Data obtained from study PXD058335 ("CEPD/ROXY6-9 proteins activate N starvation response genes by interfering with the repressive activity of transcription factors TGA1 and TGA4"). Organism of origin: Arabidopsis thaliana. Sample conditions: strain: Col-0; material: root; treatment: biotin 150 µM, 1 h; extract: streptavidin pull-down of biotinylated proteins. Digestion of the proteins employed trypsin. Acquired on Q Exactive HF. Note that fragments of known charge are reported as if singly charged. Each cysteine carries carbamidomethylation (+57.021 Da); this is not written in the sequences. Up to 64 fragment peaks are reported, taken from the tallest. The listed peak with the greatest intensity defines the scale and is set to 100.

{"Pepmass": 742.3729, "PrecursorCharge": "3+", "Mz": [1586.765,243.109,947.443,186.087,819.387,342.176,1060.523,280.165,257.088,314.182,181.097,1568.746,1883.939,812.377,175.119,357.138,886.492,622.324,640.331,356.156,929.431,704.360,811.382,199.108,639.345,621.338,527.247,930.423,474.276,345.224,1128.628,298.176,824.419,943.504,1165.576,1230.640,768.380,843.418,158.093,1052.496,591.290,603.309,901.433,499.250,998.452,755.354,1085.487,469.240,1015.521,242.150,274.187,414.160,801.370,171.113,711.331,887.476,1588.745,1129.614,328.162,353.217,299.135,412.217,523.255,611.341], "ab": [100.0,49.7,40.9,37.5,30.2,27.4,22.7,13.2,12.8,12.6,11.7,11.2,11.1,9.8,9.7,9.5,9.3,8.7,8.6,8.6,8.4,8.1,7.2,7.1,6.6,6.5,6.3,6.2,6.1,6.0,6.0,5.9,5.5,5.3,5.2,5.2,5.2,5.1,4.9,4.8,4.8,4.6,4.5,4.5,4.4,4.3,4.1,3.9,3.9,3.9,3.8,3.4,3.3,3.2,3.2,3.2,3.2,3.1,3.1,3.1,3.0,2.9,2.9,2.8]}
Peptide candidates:
1) NAGVPTVPGSDGLLQS(fo)TEEAVR (prob. 90%)
PTMs: formylation on S16
Formula: C93H153N27O36
Matched intensity: 78%
Backbone bonds with an ion: 15 of 21
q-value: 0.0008
Measured neutral mass: 2224.097 Da
Identified fragments: [(1586.77, "y15"), (243.11, "b3"), (947.44, "y8"), (186.09, "b2"), (819.39, "y7"), (342.18, "b4"), (1060.52, "y9"), (280.17, "internal-VPT-H2O"), (314.18, "a4"), (181.10, "internal-PT-H2O"), (1568.75, "y15-H2O"), (1883.94, "y18"), (175.12, "y1"), (357.14, "internal-PGSD"), (622.32, "b7-NH3"), (929.43, "y8-H2O"), (704.36, "y6"), (199.11, "internal-PT"), (639.35, "b7"), (621.34, "b7-H2O"), (527.25, "internal-PGSDGL"), (930.42, "y8-NH3"), (345.22, "y3"), (298.18, "internal-VPT"), (1165.58, "b13"), (1230.64, "y11"), (843.42, "y16++"), (158.09, "a2"), (1052.50, "b12"), (603.31, "y5"), (242.15, "internal-LQ"), (274.19, "y2"), (414.16, "internal-PGSDG"), (801.37, "y7-H2O"), (171.11, "internal-GL"), (523.26, "b6-NH3")]